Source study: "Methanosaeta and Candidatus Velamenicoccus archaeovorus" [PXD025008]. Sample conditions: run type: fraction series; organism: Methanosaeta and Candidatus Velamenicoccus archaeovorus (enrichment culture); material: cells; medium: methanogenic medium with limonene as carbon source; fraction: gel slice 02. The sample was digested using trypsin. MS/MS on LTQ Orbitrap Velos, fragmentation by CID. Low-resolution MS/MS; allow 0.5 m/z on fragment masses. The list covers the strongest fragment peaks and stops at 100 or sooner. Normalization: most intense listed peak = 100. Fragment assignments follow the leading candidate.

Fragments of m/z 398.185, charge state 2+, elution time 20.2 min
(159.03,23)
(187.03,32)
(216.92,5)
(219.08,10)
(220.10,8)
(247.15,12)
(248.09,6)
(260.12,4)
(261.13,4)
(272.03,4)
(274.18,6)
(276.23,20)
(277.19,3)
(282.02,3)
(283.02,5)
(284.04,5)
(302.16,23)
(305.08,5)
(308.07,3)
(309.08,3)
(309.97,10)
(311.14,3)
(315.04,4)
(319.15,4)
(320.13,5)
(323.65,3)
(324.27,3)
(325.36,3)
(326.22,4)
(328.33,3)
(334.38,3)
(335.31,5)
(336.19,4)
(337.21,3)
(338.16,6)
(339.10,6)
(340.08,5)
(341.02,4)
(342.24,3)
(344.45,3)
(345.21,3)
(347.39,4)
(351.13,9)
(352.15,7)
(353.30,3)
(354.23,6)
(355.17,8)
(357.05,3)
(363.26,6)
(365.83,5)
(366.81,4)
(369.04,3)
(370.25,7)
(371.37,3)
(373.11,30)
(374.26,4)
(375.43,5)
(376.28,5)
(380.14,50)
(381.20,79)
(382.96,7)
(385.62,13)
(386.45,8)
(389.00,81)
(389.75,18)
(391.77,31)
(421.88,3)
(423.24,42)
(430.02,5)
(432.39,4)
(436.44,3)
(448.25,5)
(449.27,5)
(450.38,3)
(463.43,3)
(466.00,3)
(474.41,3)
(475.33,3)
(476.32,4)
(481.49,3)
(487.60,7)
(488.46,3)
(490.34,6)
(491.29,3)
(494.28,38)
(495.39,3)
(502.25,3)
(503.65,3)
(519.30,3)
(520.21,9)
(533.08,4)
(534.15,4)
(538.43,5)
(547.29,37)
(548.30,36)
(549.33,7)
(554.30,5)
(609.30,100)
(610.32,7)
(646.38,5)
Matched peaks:
mz,ion
276.23,y2 +TR
423.24,y3 +F
494.28,y4 +A
609.30,y5 +D
187.03,b2 +DA
302.16,b3 +D
373.11,b4 +A
520.21,b5 +F
355.17,b4-H2O
159.03,a2
389.00,parent-H2O++
374.26,b4 M+1
495.39,y4 M+1
610.32,y5 M+1
Candidates, best first:
- DADAFTR, 98%
Chemical formula: C33H50N10O13; Matched intensity: 40%; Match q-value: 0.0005; Observed mass: 794.355 Da; Order not fixed by the main ion series: D1-A2, T6-R7